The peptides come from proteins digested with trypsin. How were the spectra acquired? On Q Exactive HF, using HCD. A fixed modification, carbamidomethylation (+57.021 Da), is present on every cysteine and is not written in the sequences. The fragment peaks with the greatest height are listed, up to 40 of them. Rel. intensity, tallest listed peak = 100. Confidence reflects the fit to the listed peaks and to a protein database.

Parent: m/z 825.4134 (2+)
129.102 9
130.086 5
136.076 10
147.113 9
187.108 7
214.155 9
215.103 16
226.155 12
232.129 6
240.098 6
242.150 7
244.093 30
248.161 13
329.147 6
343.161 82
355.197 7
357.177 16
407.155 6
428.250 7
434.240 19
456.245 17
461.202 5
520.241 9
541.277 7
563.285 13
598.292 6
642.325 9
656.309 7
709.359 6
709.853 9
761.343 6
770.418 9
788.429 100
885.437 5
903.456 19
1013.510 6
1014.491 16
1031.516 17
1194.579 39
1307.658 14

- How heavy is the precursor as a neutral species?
  A neutral mass of 1648.812 Da follows from (m/z − 1.00728) × 2.

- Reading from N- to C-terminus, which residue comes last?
  K (lysine).

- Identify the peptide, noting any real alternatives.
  {"VDQLYQDPKEWTK": "near certain"}

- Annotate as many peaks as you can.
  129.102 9 y1-H2O
130.086 5 y1-NH3
136.076 10 imm Y
147.113 9 y1
187.108 7 a2
214.155 9 internal QL-CO
215.103 16 b2
226.155 12 internal PK
232.129 6 unassigned
240.098 6 unassigned
242.150 7 internal QL
244.093 30 internal DQ
248.161 13 y2
329.147 6 unassigned
343.161 82 b3
355.197 7 internal PKE
357.177 16 internal DQL
407.155 6 internal YQD
428.250 7 a4
434.240 19 y3
456.245 17 b4
461.202 5 unassigned
520.241 9 internal DQLY
541.277 7 internal PKEW
563.285 13 y4
598.292 6 unassigned
642.325 9 internal PKEWT
656.309 7 unassigned
709.359 6 y11-H2O++
709.853 9 y11-NH3++
761.343 6 unassigned
770.418 9 y6-H2O
788.429 100 y6
885.437 5 unassigned
903.456 19 y7
1013.510 6 y8-H2O
1014.491 16 y8-NH3
1031.516 17 y8
1194.579 39 y9
1307.658 14 y10